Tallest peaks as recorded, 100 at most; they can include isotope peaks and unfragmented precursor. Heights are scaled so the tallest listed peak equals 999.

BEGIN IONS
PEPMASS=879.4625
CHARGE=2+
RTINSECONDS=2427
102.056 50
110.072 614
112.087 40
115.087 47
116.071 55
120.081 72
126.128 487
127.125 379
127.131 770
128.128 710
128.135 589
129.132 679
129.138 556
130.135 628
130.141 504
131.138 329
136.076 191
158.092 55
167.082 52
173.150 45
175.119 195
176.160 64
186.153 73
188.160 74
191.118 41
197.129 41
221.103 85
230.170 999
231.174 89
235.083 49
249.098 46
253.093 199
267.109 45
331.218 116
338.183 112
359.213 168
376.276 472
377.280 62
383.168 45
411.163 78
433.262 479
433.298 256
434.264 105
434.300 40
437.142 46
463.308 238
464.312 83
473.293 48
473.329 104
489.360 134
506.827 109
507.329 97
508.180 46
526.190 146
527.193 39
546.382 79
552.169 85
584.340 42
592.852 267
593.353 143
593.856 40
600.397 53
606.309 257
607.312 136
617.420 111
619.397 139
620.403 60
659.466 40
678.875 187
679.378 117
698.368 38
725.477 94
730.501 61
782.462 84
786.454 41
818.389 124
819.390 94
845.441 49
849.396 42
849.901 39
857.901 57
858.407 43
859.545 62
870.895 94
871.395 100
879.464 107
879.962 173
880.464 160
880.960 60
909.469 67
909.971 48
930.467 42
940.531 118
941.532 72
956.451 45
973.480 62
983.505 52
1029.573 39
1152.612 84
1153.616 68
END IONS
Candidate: (+229.16)-EGW(+3.99)PDSAYGVSK(+229.16)
Confidence: 0.90
Could also be: none in contention
Modifications: a TMT 6/10/11-plex tag on the N-terminus, oxidation to kynurenine on W3 and a TMT 6/10/11-plex tag on K12 | Chemical formula: C73[13C]8H122N16[15N]2O25 | Precursor mass error: +3.8 ppm | Share of listed intensity explained: 62% | Backbone bonds with an ion: 7 of 11 | From protein: Carbonyl reductase [NADPH] 3 (Cbr3, Q8K354) | Protein's organism: Mus musculus | Neutral mass: 1756.910 Da
Explained peaks: 230.170 [tag ion], 127.131 [tag reporter], 128.128 [tag reporter], 129.132 [tag reporter], 130.135 [tag reporter], 128.135 [tag reporter], 129.138 [tag reporter], 130.141 [tag reporter], 126.128 [tag reporter], 376.276 [y(1)], 127.125 [tag reporter], 131.138 [tag reporter], 606.309 [b(3)], 463.308 [y(2)], 136.076 [Y immonium], 879.962 [prec++ M+1], 359.213 [b(1)], 880.464 [prec++ M+2], 619.397 [y(4)], 607.312 [b(3) M+1], 818.389 [b(5)], 940.531 [y(7)], 331.218 [a(1)], 879.464 [prec++], 819.390 [b(5) M+1], 231.174 [tag ion M+1], 1152.612 [y(9)], 782.462 [y(5)], 464.312 [y(2) M+1], 941.532 [y(7) M+1], 1153.616 [y(9) M+1], 377.280 [y(1) M+1], 620.403 [y(4) M+1], 880.960 [prec++ M+3], 102.056 [E immonium]

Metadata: Sample source (organism): Mus musculus. Conditions of this sample: strain: C57BL/6 background; material: tibialis anterior muscle; health: mixed: healthy and Duchenne muscular dystrophy models; time: 16 weeks of age; multiplexed genotypes: wild type, mdx, mdx52 (3 mice each); fraction: IEF fraction 33. The enzyme used for digestion was trypsin. Instrument: Q Exactive; fragmentation: HCD.